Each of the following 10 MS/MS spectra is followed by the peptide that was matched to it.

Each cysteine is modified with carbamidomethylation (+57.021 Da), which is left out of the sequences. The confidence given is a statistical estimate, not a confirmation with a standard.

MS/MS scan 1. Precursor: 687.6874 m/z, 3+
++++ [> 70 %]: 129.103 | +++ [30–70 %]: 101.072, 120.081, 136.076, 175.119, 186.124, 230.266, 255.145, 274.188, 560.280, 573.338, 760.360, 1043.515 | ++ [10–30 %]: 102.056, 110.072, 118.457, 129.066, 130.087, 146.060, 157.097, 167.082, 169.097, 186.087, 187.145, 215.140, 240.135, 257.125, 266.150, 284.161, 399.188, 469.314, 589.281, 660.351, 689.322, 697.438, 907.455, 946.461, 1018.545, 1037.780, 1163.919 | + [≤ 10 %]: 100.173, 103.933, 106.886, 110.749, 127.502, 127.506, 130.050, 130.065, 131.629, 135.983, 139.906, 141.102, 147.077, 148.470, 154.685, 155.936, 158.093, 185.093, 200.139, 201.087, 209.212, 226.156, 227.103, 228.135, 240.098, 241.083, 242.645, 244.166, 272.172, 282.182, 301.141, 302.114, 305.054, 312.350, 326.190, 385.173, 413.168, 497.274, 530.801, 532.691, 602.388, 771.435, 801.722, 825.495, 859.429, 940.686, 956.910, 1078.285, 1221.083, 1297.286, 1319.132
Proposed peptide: TKSSAESTLLPSVAEQQER
ID confidence: fairly confident, 90%
Precursor error: +0.9 ppm
Protein match: Transcription termination factor 3, mitochondrial (Mterf3, Q8R3J4)
What each peak is:
175.119 → y1 +R
560.280 → y4 +QQE
689.322 → y5 +E
760.360 → y6 +A
859.429 → y7 +V
946.461 → y8 +S
1043.515 → y9 +P
1018.545 → b10
158.093 → y1-NH3
907.455 → y17-H2O++
266.150 → int PSV-H2O
284.161 → int PSV
101.072 → Q immonium
102.056 → E immonium

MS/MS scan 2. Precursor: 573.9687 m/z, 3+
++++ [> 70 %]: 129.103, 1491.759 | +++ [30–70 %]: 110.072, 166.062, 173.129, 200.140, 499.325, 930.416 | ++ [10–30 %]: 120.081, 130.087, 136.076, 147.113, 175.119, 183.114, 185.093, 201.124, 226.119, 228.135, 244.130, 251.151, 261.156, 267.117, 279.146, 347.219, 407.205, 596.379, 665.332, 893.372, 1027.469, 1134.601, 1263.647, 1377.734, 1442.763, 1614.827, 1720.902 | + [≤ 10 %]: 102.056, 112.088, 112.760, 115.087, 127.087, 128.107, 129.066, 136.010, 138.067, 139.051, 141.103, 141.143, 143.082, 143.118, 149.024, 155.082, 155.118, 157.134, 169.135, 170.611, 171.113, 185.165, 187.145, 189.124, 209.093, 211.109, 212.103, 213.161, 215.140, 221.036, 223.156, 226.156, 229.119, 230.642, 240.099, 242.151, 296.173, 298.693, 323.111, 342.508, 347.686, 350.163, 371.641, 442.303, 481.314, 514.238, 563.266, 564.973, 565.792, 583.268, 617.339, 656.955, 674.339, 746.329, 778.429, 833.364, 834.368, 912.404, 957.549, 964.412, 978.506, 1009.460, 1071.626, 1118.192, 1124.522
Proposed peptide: KTLVGPPPPSYTCFR
ID confidence: confident, 99%
Precursor error: +1.7 ppm
Protein match: E3 ubiquitin-protein ligase RBBP6 (Rbbp6, P97868)
What each peak is:
175.119 → y1 +R
583.268 → y4 +TCF
746.329 → y5 +Y
833.364 → y6 +S
930.416 → y7 +P
1027.469 → y8 +P
514.238 → y8++
1124.522 → y9 +P
442.303 → b4
499.325 → b5 +G
596.379 → b6 +P
298.693 → b6++
347.219 → b7++ +P
912.404 → y7-H2O
1009.460 → y8-H2O
481.314 → b5-H2O
957.549 → b10-NH3
112.088 → R-NH3 immonium
120.081 → F immonium
136.076 → Y immonium

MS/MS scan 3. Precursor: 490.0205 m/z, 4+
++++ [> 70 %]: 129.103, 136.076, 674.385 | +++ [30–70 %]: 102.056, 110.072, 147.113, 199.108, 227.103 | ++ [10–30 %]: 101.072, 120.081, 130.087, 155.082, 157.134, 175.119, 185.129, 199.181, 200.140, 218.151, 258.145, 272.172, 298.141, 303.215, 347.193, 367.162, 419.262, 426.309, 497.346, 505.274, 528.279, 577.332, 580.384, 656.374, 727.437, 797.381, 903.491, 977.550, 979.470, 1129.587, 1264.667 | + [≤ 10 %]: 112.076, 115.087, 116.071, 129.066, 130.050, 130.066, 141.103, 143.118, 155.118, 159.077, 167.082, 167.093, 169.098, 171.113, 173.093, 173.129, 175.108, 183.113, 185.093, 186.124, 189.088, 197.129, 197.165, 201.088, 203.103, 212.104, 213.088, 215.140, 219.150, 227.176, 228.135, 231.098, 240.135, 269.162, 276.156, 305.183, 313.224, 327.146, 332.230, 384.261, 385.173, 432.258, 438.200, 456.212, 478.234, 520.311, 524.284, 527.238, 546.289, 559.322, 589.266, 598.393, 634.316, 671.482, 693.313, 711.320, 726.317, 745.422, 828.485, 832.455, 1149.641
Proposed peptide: KALLATETPEASAPGTSGKK
ID confidence: confident, 99%
Precursor error: +0.1 ppm
Protein match: Ribosomal L1 domain-containing protein 1 (Rsl1d1, Q8BVY0)
What each peak is:
147.113 → y1 +K
332.230 → y3 +GK
419.262 → y4 +S
520.311 → y5 +T
577.332 → y6 +G
674.385 → y7 +P
745.422 → y8 +A
832.455 → y9 +S
903.491 → y10 +A
1129.587 → y12 +PE
200.140 → b2 +KA
313.224 → b3 +L
426.309 → b4 +L
497.346 → b5 +A
598.393 → b6 +T
727.437 → b7 +E
828.485 → b8 +T
129.103 → y1-H2O
130.087 → y1-NH3
559.322 → y6-H2O
656.374 → y7-H2O
183.113 → b2-NH3
580.384 → b6-H2O
298.141 → int PEA
385.173 → int PEAS
456.212 → int PEASA
528.279 → int PGTSGK
102.056 → E immonium

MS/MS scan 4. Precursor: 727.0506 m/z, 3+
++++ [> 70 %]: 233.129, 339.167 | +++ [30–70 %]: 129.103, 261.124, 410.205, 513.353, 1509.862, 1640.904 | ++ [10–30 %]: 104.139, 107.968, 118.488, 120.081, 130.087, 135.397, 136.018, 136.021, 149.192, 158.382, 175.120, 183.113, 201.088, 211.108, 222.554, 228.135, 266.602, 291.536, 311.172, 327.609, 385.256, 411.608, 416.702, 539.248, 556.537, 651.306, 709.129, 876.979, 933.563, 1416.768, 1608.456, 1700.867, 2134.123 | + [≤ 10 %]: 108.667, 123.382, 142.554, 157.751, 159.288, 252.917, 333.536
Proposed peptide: [Gln->pyro-Glu]-QNLAEMGLAMDPNKAVPLRK
ID confidence: fairly confident, 90%
Precursor error: +0.5 ppm
Protein match: Nucleolar protein 16 (Nop16, Q9CPT5)
What each peak is:
513.353 → y4
1509.862 → y14
1640.904 → y15 +M
339.167 → b3 +[Gln->pyro-Glu]-QNL
410.205 → b4 +A
539.248 → b5 +E
129.103 → y1-H2O
130.087 → y1-NH3
311.172 → a3

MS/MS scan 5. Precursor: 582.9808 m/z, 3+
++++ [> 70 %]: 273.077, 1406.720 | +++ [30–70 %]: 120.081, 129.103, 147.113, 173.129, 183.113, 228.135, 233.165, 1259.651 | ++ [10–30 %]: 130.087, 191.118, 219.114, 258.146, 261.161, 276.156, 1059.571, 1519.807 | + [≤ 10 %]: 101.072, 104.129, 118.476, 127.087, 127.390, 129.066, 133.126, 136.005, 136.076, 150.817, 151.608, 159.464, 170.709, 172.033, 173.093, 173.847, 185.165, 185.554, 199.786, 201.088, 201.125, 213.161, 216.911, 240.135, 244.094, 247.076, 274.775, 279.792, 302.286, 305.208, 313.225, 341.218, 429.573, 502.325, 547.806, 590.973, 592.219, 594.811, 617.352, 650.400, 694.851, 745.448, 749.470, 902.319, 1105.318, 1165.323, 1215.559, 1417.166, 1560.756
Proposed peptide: AGVLFAEDQAKDLLEK
ID confidence: confident, 99%
Precursor error: +0.3 ppm
Protein match: Processing of 1, ribonuclease P/MRP family, (S. cerevisiae) (Pop1, Q8K205)
What each peak is:
147.113 → y1 +K
276.156 → y2 +E
502.325 → y4 +LL
617.352 → y5 +D
745.448 → y6 +K
1059.571 → y9 +DQA
594.811 → y10++ +E
1259.651 → y11 +A
1406.720 → y12 +F
1519.807 → y13 +L
129.066 → b2 +AG
228.135 → b3 +V
341.218 → b4 +L
129.103 → y1-H2O
130.087 → y1-NH3
258.146 → y2-H2O
101.072 → a2
313.225 → a4
173.093 → int AE-CO
185.165 → int VL-CO
191.118 → int FA-CO
201.088 → int AE
213.161 → int VL
219.114 → int FA
233.165 → int LF-CO
244.094 → int DQ
261.161 → int LF
120.081 → F immonium

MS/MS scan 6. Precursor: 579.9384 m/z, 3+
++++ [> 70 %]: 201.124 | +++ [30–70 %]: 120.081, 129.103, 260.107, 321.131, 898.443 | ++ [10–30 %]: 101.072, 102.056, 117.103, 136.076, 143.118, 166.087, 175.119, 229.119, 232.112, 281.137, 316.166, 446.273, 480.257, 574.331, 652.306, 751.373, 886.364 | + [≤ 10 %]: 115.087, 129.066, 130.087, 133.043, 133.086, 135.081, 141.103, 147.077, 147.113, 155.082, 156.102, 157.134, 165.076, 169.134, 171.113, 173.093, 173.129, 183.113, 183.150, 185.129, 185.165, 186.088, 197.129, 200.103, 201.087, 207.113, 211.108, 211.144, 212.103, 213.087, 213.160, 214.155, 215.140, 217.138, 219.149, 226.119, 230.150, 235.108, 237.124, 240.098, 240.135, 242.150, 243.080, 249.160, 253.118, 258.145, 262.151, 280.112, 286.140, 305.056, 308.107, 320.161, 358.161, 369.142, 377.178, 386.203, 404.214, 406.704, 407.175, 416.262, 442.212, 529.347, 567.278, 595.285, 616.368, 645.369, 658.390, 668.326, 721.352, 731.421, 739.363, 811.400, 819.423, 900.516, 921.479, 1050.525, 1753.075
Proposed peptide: LPACEAEDLATYEQK
ID confidence: fairly confident, 90%
Precursor error: +0.4 ppm
Protein match: Small ribosomal subunit protein mS27 (Mrps27, Q8BK72)
What each peak is:
147.113 → y1 +K
404.214 → y3 +EQ
567.278 → y4 +Y
668.326 → y5 +T
739.363 → y6 +A
211.144 → b2 +LP
442.212 → b4 +AC
886.364 → b8
129.103 → y1-H2O
130.087 → y1-NH3
258.145 → y2-NH3
386.203 → y3-H2O
721.352 → y6-H2O
183.150 → a2
101.072 → Q immonium
102.056 → E immonium
133.043 → C(cam) immonium
136.076 → Y immonium

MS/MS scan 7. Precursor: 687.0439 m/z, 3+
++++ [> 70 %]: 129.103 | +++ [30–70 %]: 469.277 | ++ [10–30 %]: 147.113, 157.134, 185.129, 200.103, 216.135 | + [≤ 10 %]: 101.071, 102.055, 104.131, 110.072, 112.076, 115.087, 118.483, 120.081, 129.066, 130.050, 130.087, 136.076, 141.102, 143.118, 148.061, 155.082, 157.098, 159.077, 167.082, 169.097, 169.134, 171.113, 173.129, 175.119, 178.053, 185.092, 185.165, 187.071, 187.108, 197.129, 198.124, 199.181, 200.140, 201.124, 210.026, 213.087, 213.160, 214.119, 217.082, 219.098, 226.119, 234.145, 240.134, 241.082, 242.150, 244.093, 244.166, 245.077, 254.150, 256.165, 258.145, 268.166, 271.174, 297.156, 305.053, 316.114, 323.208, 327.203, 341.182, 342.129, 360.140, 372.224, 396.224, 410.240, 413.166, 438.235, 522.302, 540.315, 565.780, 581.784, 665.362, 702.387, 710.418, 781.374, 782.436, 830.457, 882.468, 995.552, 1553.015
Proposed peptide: SKPSPPKDQVLGDGIAPPQK
ID confidence: confident, 99%
Precursor error: -0.5 ppm
Protein match: Ubiquitin carboxyl-terminal hydrolase 42 (Usp42, B2RQC2)
What each peak is:
147.113 → y1 +K
372.224 → y3 +PQ
469.277 → y4 +P
540.315 → y5 +A
327.203 → y6++ +I
710.418 → y7 +G
882.468 → y9 +GD
995.552 → y10 +L
830.457 → y16++
216.135 → b2 +SK
157.098 → b3++ +P
129.103 → y1-H2O
130.087 → y1-NH3
258.145 → y2-NH3
198.124 → b2-H2O
240.134 → b5-H2O++
242.150 → int GIA
323.208 → int PPK
341.182 → int PKD
410.240 → int KPSP
438.235 → int PPKD
665.362 → int PPKDQV
101.071 → Q immonium

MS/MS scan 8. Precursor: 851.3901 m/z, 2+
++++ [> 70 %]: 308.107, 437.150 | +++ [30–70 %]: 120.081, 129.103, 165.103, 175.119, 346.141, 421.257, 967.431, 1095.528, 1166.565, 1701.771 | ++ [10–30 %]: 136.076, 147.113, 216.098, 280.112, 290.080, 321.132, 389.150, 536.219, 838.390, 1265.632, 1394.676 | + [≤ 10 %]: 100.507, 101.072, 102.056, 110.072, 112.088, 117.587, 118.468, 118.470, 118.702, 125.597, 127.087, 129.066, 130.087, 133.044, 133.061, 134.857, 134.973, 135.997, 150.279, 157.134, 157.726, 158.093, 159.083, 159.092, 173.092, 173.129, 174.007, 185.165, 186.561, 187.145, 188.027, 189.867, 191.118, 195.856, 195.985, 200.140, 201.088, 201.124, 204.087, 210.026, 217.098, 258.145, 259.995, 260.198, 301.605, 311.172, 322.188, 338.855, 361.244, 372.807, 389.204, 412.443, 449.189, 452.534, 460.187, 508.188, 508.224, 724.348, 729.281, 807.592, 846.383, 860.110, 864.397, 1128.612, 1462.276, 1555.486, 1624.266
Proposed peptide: FCEVAKENGMDVFR
ID confidence: confident, 99%
Precursor error: +0.3 ppm
What each peak is:
175.119 → y1 +R
322.188 → y2 +F
421.257 → y3 +V
724.348 → y6 +GMD
838.390 → y7 +N
967.431 → y8 +E
1095.528 → y9 +K
1166.565 → y10 +A
1265.632 → y11 +V
1394.676 → y12 +E
308.107 → b2 +FC
437.150 → b3 +E
536.219 → b4 +V
864.397 → b7 +AKE
158.093 → y1-NH3
846.383 → b7-H2O
280.112 → a2
508.224 → a4
1701.771 → precursor
200.140 → int AK
258.145 → int KE
290.080 → int CE
389.150 → int CEV
460.187 → int CEVA
102.056 → E immonium
112.088 → R-NH3 immonium
120.081 → F immonium
133.044 → C(cam) immonium

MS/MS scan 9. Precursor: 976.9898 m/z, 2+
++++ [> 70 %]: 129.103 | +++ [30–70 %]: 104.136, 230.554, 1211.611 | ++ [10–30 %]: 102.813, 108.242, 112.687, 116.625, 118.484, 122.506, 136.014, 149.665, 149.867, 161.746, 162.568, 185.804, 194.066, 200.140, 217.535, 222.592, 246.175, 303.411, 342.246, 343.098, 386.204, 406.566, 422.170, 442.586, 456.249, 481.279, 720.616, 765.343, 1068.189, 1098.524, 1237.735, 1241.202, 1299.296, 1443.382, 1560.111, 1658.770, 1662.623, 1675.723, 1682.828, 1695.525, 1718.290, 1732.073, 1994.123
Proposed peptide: AKADIQDIFYQEDQIR
ID confidence: fairly confident, 90%
Precursor error: +0.6 ppm
Protein match: Small ribosomal subunit protein mS23 (Mrps23, Q8VE22)
What each peak is:
1098.524 → y8
1211.611 → y9 +I
1682.828 → y13
200.140 → b2 +AK
386.204 → b4 +AD
481.279 → b5-H2O

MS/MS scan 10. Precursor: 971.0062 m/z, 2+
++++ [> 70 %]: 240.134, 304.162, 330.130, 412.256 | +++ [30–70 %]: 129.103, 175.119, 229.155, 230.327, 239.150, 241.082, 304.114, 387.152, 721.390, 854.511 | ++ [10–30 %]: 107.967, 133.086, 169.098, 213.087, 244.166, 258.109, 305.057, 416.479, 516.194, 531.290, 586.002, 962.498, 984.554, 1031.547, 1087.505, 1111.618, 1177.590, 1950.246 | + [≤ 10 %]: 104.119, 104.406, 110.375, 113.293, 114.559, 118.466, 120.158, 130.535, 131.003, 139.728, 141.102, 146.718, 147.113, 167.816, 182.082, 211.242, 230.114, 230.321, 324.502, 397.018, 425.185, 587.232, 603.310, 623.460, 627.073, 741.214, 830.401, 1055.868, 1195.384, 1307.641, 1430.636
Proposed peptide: QKNGDTSVQEPLLNLER
ID confidence: fairly confident, 90%
Precursor error: +0.8 ppm
Protein match: Small ribosomal subunit protein mS34 (Mrps34, Q9JIK9)
What each peak is:
175.119 → y1 +R
304.162 → y2 +E
531.290 → y4 +NL
854.511 → y7 +PLL
1111.618 → y9 +QE
830.401 → b8
1087.505 → b10 +QE
239.150 → b2-H2O
240.134 → b2-NH3
962.498 → precursor-NH3++
304.114 → int DTS

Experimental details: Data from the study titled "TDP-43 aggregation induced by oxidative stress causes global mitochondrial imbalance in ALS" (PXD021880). The sample was taken from Mus musculus. The peptides come from proteins digested with trypsin. Tandem mass spectra were obtained on Q Exactive HF. Processing: isotope clusters collapsed and converted to charge 1; other peaks left as measured.